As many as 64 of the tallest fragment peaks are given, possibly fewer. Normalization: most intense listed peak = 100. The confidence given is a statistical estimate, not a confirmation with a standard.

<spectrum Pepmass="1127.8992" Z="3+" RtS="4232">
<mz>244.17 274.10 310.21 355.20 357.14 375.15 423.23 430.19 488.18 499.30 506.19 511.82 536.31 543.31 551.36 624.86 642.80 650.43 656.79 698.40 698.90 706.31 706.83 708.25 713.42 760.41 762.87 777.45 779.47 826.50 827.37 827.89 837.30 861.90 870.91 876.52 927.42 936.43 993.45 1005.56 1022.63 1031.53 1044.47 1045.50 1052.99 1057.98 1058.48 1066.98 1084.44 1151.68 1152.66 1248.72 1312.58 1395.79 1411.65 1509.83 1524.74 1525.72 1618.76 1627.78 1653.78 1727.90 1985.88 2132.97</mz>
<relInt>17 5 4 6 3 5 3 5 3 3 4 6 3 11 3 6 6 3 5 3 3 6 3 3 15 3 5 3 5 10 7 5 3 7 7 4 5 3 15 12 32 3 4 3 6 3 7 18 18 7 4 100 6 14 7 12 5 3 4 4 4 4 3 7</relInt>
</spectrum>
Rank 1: TGDTMSDEKHPIVLESMNFPEPVIGIAVEPK via the M+1 peak
Match confidence: 90%
Molecular formula: C149H238N36O49S2
Calculated monoisotopic mass: 3379.6680 Da
Share of listed intensity explained: 81%
Order taken from the database: T1-D3, S6-D7, K9-I12, P22-V23, G25-I26, A27-E29, P30-K31
What each peak is: 244.17: y2; 274.10: b3; 310.21: int PIV; 355.20: y3-18; 357.14: b4-18; 375.15: b4; 423.23: int PEPV; 488.18: b5-18; 506.19: b5; 511.82: y10^2+; 536.31: int PEPVI; 543.31: y5; 551.36: int PVIGIA; 624.86: y12^2+; 656.79: b12^2+; 698.40: y13^2+; 698.90: y13^2+ 13C; 708.25: b7; 713.42: y7; 762.87: b14^2+; 826.50: y8; 837.30: b8; 861.90: b16-18^2+; 870.91: b16^2+; 927.42: b17-18^2+; 936.43: b17^2+; 993.45: b18^2+; 1022.63: y10; 1057.98: b19-18^2+; 1058.48: b19-17^2+; 1066.98: b19^2+; 1084.44: b10-18; 1151.68: y11; 1248.72: y12; 1312.58: b12; 1395.79: y13; 1411.65: b13; 1509.83: y14; 1524.74: b14; 1653.78: b15; 1727.90: y16; 1985.88: b18; 2132.97: b19

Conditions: The sample was sourced from Maribacter sp. MAR_2009_72. Sample conditions: strain: MAR_2009_72 (DSM 29384); material: cells; medium: HaHa_100V with 0.3 g/L casamino acids; treatment: galactose; dose: 2 g/L; time: harvest at OD600 0.25. Peptides were produced with trypsin as the protease. Mass spectrometer Q Exactive HF, fragmentation HCD.